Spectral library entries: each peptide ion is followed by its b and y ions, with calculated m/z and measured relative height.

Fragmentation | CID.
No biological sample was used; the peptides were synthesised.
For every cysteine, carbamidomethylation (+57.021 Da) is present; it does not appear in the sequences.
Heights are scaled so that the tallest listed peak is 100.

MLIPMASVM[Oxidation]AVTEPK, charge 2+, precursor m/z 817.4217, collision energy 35
638.817 / 100 y12^2+
1276.628 / 34 y12
358.216 / 6 b3
977.497 / 6 y9
474.256 / 4 y4
1390.678 / 4 b13
245.132 / 3 b2
657.346 / 3 b6
791.397 / 3 y7
1048.534 / 3 y10
1160.588 / 3 b11
1261.635 / 3 b12
644.361 / 2 y6
890.465 / 2 y8
990.482 / 2 b9
244.166 / 1 y2
373.208 / 1 y3
573.324 / 1 y5
586.309 / 1 b5
744.378 / 1 b7
843.447 / 1 b8

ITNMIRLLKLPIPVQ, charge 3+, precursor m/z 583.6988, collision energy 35
802.010 / 100 b14^2+
703.949 / 44 b12^2+
767.979 / 17 y13^2+
955.576 / 10 b8
343.198 / 9 y3
818.503 / 6 y14^2+
645.437 / 3 y11^2+
752.476 / 3 b13^2+
478.292 / 2 b8^2+
598.881 / 2 b10^2+
710.957 / 2 y12^2+
794.513 / 2 y7
510.844 / 1 y9^2+
553.334 / 1 y5

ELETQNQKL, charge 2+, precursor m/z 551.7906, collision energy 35
486.243 / 100 b8^2+
487.269 / 51 y8^2+
473.224 / 22 b4
260.197 / 19 y2
502.298 / 19 y4
388.255 / 14 y3
731.405 / 14 y6
843.384 / 11 b7
243.134 / 8 b2
430.727 / 8 y7^2+
715.326 / 8 b6
860.447 / 8 y7
973.531 / 8 y8
366.206 / 5 y6^2+
372.177 / 5 b3
601.283 / 5 b5
630.357 / 5 y5
971.479 / 5 b8
315.682 / 3 y5^2+

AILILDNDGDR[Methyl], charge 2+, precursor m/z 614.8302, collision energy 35
818.364 / 100 y7
705.280 / 82 y6
522.770 / 55 y9^2+
411.297 / 48 b4
298.213 / 42 b3
931.448 / 42 y8
524.381 / 38 b5
590.253 / 18 y5
1044.532 / 13 y9
639.408 / 9 b6
466.228 / 8 y8^2+
476.210 / 8 y4
185.128 / 6 b2
361.183 / 6 y3
753.451 / 4 b7
868.477 / 4 b8
1040.526 / 3 b10
189.135 / 2 y1
304.162 / 2 y2
409.686 / 2 y7^2+
925.499 / 2 b9

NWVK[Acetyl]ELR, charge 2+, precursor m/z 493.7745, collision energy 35
686.420 / 100 y5
587.351 / 42 y4
301.130 / 33 b2
400.198 / 22 b3
436.753 / 15 y6^2+
417.246 / 10 y3
288.203 / 9 y2
699.346 / 6 b5
570.303 / 5 b4
175.119 / 4 y1
285.655 / 4 b4^2+
343.713 / 3 y5^2+
812.430 / 3 b6
872.499 / 3 y6
406.719 / 2 b6^2+
294.179 / 1 y4^2+

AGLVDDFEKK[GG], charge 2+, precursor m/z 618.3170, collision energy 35
895.416 / 100 y6
780.389 / 32 y5
994.484 / 29 y7
554.288 / 27 y8^2+
242.150 / 26 b3
665.362 / 24 y4
389.251 / 22 y2
497.746 / 18 y7^2+
975.478 / 17 b9
341.218 / 16 b4
518.293 / 16 y3
261.156 / 15 y1
847.383 / 13 b8
582.798 / 12 y9^2+
456.245 / 10 b5
571.272 / 10 b6
718.341 / 8 b7
488.243 / 5 b9^2+
1107.568 / 3 y8
448.211 / 2 y6^2+

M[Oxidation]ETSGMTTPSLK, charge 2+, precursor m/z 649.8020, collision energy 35
444.282 / 100 y4
921.471 / 75 y9
1022.519 / 75 y10
576.284 / 50 y11^2+
834.439 / 50 y8
777.417 / 47 y7
277.085 / 41 b2
545.329 / 34 y5
855.322 / 25 b8
378.133 / 22 b3
465.165 / 9 b4
754.275 / 9 b7
522.186 / 6 b5
1152.491 / 6 b11
260.197 / 3 y2
347.229 / 3 y3
1151.561 / 3 y11

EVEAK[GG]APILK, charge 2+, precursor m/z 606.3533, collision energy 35
492.298 / 100 y8^2+
541.371 / 78 y5
470.334 / 41 y4
1065.594 / 31 b9
427.777 / 22 y7^2+
783.509 / 21 y6
854.546 / 18 y7
541.832 / 17 y9^2+
671.336 / 14 b5
983.588 / 12 y8
742.373 / 11 b6
229.118 / 7 b2
952.510 / 6 b8
260.197 / 5 y2
358.161 / 4 b3
392.258 / 4 y6^2+
476.759 / 4 b8^2+
271.189 / 3 y5^2+
429.198 / 3 b4
839.426 / 2 b7
1082.657 / 2 y9
336.172 / 1 b5^2+
373.281 / 1 y3

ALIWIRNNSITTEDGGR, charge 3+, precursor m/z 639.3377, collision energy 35
735.327 / 100 y7
582.268 / 63 y11^2+
809.900 / 58 y14^2+
866.442 / 39 y15^2+
534.801 / 32 b9^2+
591.343 / 27 b10^2+
716.861 / 18 y13^2+
634.279 / 17 y6
533.231 / 16 y5
848.411 / 16 y8
404.189 / 14 y4
298.213 / 12 b3
484.292 / 10 b4
660.319 / 10 y12^2+
368.167 / 9 y7^2+
867.520 / 9 b7
1068.595 / 9 b9
1181.679 / 9 b10
289.162 / 8 y3
756.912 / 7 b13^2+
814.426 / 7 b14^2+
424.709 / 5 y8^2+
491.285 / 5 b8^2+
597.376 / 5 b5
692.391 / 5 b12^2+
753.477 / 5 b6
317.643 / 4 y6^2+
981.563 / 4 b8
185.128 / 2 b2
434.264 / 2 b7^2+
468.225 / 2 y9^2+
935.443 / 2 y9

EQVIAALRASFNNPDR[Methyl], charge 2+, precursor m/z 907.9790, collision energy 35
1626.823 / 100 b15
843.458 / 84 y15^2+
934.438 / 34 y8
1414.744 / 26 b13
863.401 / 21 y7
881.520 / 20 b8
1186.658 / 20 b11
1300.701 / 11 b12
401.214 / 8 y3
612.335 / 8 b6
776.369 / 8 y6
515.257 / 6 y4
629.300 / 6 y5
779.428 / 6 y14^2+
1039.589 / 6 b10
357.177 / 5 b3
952.557 / 5 b9
673.352 / 4 y12^2+
541.298 / 3 b5
602.315 / 3 y10^2+
637.834 / 3 y11^2+
729.894 / 3 y13^2+
1203.623 / 3 y10
441.264 / 2 b8^2+
725.419 / 2 b7
813.915 / 2 b15^2+
467.723 / 1 y8^2+
470.261 / 1 b4
650.854 / 1 b12^2+
756.402 / 1 b14^2+

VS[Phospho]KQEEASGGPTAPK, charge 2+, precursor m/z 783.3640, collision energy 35
650.331 / 100 y13^2+
627.346 / 71 y7
1171.559 / 56 y12
914.458 / 54 y10
714.378 / 49 y8
244.166 / 46 y2
1043.500 / 38 y11
513.303 / 29 y5
1322.562 / 29 b13
570.325 / 27 y6
939.382 / 19 b8
785.415 / 18 y9
315.203 / 17 y3
661.785 / 12 b13^2+
652.270 / 11 b5
852.350 / 10 b7
426.679 / 7 b7^2+
1251.525 / 7 b12
586.283 / 6 y12^2+
395.169 / 4 b3
523.228 / 4 b4
710.311 / 4 b14^2+
996.403 / 4 b9
1053.425 / 4 b10
626.266 / 3 b12^2+
416.250 / 2 y4
522.254 / 2 y11^2+
527.216 / 2 b10^2+
575.742 / 2 b11^2+
1299.654 / 1 y13

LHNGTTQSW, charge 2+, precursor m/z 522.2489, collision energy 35
839.401 / 100 b8
752.369 / 98 b7
292.129 / 87 y2
205.097 / 64 y1
420.188 / 21 y3
624.310 / 15 b6
251.150 / 13 b2
793.348 / 10 y7
465.707 / 5 y8^2+
365.193 / 4 b3
422.215 / 4 b4
376.688 / 2 b7^2+
622.283 / 2 y5
679.305 / 2 y6